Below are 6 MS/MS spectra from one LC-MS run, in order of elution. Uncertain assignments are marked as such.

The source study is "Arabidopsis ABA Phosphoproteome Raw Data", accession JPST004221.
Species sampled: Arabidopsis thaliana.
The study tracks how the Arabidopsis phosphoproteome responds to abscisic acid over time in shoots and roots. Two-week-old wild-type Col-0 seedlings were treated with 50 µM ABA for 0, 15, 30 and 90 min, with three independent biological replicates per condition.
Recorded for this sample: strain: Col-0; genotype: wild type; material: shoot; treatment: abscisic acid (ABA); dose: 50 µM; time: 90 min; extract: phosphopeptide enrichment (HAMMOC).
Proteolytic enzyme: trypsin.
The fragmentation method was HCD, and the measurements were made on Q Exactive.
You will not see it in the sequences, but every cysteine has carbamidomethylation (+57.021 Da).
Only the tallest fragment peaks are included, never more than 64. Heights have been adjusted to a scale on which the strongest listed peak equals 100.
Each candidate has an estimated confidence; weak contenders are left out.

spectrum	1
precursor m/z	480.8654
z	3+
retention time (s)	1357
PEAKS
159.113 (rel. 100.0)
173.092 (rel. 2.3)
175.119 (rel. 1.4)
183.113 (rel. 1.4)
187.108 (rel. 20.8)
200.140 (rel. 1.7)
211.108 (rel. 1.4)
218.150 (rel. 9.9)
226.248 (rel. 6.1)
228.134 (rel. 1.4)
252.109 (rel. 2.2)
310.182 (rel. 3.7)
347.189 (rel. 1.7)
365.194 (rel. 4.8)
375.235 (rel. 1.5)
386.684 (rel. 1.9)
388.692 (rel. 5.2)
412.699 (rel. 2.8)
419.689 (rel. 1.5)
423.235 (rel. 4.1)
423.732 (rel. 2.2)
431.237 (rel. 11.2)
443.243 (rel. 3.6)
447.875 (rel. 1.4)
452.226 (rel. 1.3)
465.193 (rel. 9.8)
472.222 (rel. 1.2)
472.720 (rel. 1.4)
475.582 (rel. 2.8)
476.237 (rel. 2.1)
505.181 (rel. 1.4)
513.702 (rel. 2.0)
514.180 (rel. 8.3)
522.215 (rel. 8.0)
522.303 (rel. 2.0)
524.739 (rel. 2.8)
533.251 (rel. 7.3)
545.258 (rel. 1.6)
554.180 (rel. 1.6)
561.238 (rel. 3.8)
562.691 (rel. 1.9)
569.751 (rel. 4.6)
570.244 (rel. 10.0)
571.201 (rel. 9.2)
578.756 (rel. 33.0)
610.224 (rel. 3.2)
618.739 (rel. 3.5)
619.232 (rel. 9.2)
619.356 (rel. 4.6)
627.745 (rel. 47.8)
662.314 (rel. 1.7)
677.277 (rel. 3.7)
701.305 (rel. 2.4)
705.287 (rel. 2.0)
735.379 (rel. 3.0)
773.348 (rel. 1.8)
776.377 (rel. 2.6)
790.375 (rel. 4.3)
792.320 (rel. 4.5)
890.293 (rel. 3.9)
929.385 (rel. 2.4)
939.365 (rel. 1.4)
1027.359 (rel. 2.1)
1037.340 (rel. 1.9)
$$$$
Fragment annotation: [(159.113, "a2"), (627.745, "y10 2+"), (578.756, "y10-H3PO4 2+"), (187.108, "b2"), (218.150, "y2"), (465.193, "y8-H3PO4 2+"), (619.232, "y10-NH3 2+"), (571.201, "y9 2+"), (514.180, "y8 2+"), (522.215, "y9-H3PO4 2+"), (365.194, "internal LNH"), (792.320, "y7-H3PO4"), (890.293, "y7"), (677.277, "y11 2+"), (618.739, "y10-H2O 2+"), (929.385, "y8-H3PO4"), (252.109, "internal NH"), (476.237, "y4"), (1027.359, "y8"), (705.287, "y6-H3PO4"), (562.691, "y9-NH3 2+"), (347.189, "y3"), (200.140, "y2-H2O"), (545.258, "y5-H3PO4"), (228.134, "internal LN"), (505.181, "y8-H2O 2+"), (452.226, "internal LNHS")]
Possible peptides:
1. SVLNHSCS[Phospho]EEAK 70%
2. SVLNHS[Phospho]CSEEAK 30%

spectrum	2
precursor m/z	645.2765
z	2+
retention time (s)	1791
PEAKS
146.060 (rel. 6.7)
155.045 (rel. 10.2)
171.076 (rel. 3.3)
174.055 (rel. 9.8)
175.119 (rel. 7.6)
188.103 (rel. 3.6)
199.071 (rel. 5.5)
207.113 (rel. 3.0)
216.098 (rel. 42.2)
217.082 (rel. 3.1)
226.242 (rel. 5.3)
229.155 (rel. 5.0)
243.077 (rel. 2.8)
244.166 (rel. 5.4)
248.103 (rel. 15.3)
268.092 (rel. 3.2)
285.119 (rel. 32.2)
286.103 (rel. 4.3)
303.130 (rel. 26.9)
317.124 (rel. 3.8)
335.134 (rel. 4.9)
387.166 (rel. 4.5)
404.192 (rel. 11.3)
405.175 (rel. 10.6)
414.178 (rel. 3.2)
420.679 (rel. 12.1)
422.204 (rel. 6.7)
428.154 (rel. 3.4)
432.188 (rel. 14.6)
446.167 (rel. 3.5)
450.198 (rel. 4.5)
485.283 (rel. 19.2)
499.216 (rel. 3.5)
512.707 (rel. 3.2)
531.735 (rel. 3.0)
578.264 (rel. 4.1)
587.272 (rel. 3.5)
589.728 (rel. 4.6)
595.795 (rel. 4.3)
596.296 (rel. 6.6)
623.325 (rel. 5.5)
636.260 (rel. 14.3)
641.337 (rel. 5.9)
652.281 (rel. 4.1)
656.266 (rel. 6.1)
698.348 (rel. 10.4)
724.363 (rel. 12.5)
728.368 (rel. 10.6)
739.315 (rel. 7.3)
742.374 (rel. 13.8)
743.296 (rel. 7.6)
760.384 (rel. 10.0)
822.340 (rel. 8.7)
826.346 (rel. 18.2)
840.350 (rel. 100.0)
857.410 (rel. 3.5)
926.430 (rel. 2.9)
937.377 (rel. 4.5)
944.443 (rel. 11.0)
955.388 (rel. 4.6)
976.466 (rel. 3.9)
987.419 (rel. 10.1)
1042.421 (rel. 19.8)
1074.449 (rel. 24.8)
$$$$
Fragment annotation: [(840.350, "y8"), (216.098, "b2"), (285.119, "b3-H2O"), (303.130, "b3"), (1074.449, "y10"), (432.188, "b4-H2O"), (742.374, "y8-H3PO4"), (420.679, "y8 2+"), (987.419, "y9"), (822.340, "y8-H2O"), (743.296, "y7"), (422.204, "a4"), (656.266, "y6"), (199.071, "b2-NH3"), (244.166, "y2"), (450.198, "b4"), (286.103, "b3-NH3"), (976.466, "y10-H3PO4"), (188.103, "a2")]
Possible peptides:
1. TNSFPSGSTS[Phospho]PK 70%
2. TNSFPSGS[Phospho]TSPK 15%
3. TNSFPSGST[Phospho]SPK 10%

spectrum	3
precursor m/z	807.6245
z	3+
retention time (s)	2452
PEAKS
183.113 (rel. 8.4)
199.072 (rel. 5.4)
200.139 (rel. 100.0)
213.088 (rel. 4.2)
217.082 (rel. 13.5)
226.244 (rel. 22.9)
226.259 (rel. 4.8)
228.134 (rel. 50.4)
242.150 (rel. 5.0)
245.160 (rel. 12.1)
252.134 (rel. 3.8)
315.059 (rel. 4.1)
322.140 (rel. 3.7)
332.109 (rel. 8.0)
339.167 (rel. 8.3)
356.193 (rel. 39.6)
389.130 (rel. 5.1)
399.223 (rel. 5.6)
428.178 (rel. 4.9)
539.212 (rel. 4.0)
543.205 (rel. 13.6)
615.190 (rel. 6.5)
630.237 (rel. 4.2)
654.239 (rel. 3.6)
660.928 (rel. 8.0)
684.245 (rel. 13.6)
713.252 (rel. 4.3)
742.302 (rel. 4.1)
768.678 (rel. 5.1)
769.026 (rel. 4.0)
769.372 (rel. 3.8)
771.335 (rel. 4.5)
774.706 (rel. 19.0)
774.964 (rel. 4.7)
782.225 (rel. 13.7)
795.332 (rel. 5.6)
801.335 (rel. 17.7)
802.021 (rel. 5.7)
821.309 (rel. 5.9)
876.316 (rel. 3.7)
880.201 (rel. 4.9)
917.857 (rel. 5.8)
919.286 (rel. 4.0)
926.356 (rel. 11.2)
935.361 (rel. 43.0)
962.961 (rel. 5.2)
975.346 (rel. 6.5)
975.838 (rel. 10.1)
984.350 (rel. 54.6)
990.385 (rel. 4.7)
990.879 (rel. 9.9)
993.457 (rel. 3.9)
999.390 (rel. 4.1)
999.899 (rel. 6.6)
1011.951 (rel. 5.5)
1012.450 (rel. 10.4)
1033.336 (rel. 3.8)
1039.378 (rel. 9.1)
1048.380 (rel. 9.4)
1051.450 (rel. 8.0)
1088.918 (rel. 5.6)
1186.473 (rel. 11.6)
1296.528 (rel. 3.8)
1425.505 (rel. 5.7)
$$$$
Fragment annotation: [(200.139, "a2"), (984.350, "y17-H3PO4 2+"), (228.134, "b2"), (356.193, "b3"), (782.225, "y7-H3PO4"), (543.205, "internal PDSQD"), (217.082, "y2-H3PO4"), (1048.380, "y18-H3PO4 2+"), (339.167, "b3-NH3"), (332.109, "y3-H3PO4"), (1425.505, "y12-H3PO4"), (389.130, "y4-H3PO4"), (242.150, "internal IQ"), (880.201, "y7"), (428.178, "internal QPDS"), (774.964, "precursor-H3PO4 3+"), (771.335, "b13 2+"), (713.252, "y12-H3PO4 2+"), (630.237, "internal PDSQDS"), (213.088, "internal PD"), (315.059, "y2"), (919.286, "y8-H3PO4"), (1033.336, "y17 2+")]
Possible peptides:
1. NIQPDSQDSYQQHPS[Phospho]EGDS[Phospho]E 90%
Molecular formula: C91H135N27O47P2; Calculated mass: 2419.8479 Da; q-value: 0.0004

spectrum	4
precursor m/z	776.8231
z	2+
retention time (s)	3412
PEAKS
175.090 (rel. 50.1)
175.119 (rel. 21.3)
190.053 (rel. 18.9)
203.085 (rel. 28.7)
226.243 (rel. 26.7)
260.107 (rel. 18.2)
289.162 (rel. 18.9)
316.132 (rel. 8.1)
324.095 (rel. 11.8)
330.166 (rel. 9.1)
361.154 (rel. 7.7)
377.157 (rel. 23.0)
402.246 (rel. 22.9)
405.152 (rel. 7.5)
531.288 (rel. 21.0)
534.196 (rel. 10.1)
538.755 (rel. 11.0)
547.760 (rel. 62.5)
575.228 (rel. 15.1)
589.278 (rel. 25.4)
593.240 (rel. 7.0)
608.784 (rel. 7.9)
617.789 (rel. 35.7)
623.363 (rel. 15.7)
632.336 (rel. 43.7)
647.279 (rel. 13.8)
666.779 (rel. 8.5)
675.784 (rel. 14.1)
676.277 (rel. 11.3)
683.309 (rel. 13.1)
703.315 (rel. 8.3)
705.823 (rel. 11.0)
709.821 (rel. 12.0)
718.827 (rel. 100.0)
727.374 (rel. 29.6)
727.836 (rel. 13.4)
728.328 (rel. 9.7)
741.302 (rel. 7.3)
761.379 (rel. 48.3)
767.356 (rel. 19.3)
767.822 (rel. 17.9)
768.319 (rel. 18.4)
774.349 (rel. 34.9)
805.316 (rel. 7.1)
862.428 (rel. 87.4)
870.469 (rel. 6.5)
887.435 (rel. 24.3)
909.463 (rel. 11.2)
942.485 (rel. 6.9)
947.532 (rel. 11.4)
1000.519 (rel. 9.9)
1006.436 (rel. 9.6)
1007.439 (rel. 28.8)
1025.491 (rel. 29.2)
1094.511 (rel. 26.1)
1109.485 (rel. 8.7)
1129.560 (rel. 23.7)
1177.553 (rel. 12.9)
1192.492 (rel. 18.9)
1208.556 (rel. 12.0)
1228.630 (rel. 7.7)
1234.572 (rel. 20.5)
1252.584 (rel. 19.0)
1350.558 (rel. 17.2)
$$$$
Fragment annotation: [(862.428, "y7"), (547.760, "y9-H3PO4 2+"), (175.090, "a2"), (761.379, "y6"), (632.336, "y5"), (1025.491, "y8"), (203.085, "b2"), (1094.511, "y9-H3PO4"), (402.246, "y3"), (175.119, "y1"), (531.288, "y4"), (1252.584, "y11-H3PO4"), (289.162, "y2"), (1192.492, "y9"), (768.319, "precursor-H2O 2+ M+1"), (260.107, "b3"), (767.822, "precursor-H2O 2+"), (1350.558, "y11"), (675.784, "y11 2+"), (647.279, "y10 2+"), (727.836, "precursor-H3PO4 2+"), (666.779, "y11-H2O 2+"), (361.154, "b4"), (741.302, "y12 2+"), (593.240, "b6-H3PO4")]
Possible peptides:
1. AMGTS[Phospho]YTETELNR 99%
Molecular formula: C60H98N17O27PS; Calculated mass: 1551.6276 Da; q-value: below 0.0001; From protein: Probable calcium-binding protein CML27 (CML27, Q9LE22); Taxon: Arabidopsis thaliana

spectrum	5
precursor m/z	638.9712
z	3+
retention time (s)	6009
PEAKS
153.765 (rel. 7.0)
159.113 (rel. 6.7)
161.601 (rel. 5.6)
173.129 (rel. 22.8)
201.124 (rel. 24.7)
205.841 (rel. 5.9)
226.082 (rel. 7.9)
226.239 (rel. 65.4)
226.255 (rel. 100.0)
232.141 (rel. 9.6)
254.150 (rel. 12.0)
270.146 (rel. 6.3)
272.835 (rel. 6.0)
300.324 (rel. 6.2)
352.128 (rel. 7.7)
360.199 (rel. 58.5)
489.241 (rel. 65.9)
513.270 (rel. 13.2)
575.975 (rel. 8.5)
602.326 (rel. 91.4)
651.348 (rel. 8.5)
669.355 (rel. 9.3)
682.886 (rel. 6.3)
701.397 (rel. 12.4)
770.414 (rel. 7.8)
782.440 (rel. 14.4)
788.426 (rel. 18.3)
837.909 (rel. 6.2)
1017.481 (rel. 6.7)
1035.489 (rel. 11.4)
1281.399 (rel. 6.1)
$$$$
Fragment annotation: [(602.326, "y6"), (489.241, "y5"), (360.199, "y4"), (201.124, "b2"), (173.129, "a2"), (788.426, "y8"), (782.440, "b8-H3PO4"), (701.397, "y7"), (254.150, "b3-H2O"), (1035.489, "y10"), (232.141, "y2"), (669.355, "b7-H3PO4"), (770.414, "y8-H2O"), (1017.481, "y10-H2O")]
Possible peptides:
1. SLAQSS[Phospho]LLSCSVLEGAGR 40%
2. SLAQS[Phospho]SLLSCSVLEGAGR 35%
3. S[Phospho]LAQSSLLSCSVLEGAGR 20%
4. SLAQSSLLS[Phospho]CSVLEGAGR 5%

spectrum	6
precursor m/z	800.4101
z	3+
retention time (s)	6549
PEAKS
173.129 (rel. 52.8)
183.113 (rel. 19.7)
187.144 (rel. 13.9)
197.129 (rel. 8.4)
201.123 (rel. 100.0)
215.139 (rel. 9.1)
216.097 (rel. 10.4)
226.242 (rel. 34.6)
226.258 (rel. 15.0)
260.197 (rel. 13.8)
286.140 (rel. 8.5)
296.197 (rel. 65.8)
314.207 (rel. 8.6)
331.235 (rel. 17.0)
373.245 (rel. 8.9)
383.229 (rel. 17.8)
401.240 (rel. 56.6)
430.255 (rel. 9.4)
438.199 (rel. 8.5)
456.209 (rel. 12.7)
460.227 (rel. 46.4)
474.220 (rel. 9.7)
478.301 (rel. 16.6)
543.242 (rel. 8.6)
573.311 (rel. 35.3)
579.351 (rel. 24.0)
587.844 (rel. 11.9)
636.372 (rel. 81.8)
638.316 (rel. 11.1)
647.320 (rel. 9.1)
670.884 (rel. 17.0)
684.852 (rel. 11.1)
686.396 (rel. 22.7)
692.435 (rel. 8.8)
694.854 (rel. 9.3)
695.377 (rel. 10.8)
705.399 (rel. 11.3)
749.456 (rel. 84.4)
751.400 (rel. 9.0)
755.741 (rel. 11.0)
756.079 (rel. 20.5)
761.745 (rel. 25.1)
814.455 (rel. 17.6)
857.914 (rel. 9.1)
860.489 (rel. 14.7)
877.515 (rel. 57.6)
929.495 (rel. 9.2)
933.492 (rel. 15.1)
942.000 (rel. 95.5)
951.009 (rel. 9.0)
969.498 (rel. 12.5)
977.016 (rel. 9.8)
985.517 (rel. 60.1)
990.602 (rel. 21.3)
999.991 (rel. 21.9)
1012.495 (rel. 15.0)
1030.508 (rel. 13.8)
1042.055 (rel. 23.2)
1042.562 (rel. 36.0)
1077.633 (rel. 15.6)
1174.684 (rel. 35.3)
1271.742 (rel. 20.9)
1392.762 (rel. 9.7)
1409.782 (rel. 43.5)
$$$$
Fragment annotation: [(201.123, "b2"), (749.456, "y7"), (636.372, "y12 2+"), (296.197, "b3-H2O"), (877.515, "y8"), (401.240, "b4"), (173.129, "a2"), (1174.684, "y11"), (579.351, "y5"), (999.991, "y19 2+"), (990.602, "y9"), (1271.742, "y12"), (183.113, "b2-H2O"), (383.229, "b4-H2O"), (331.235, "y3"), (670.884, "y13-H3PO4 2+"), (478.301, "y4"), (1077.633, "y10"), (860.489, "y8-NH3"), (187.144, "internal TI-CO"), (260.197, "y2"), (1030.508, "b11-H3PO4"), (587.844, "y11 2+"), (474.220, "internal PTSTS"), (430.255, "y8-H2O 2+"), (215.139, "internal TI"), (951.009, "y19-H3PO4 2+"), (373.245, "a4"), (692.435, "y6"), (314.207, "b3"), (286.140, "internal SPT"), (197.129, "internal TI-H2O")]
Possible peptides:
1. VTISPTSTSSS[Phospho]PPSLQGLTFAIK 80%
2. VTISPTS[Phospho]TSSSPPSLQGLTFAIK 5%
3. VTISPTSTS[Phospho]SSPPSLQGLTFAIK 5%
From protein: Amidase 1 (AMI1, Q9FR37); Taxon: Arabidopsis thaliana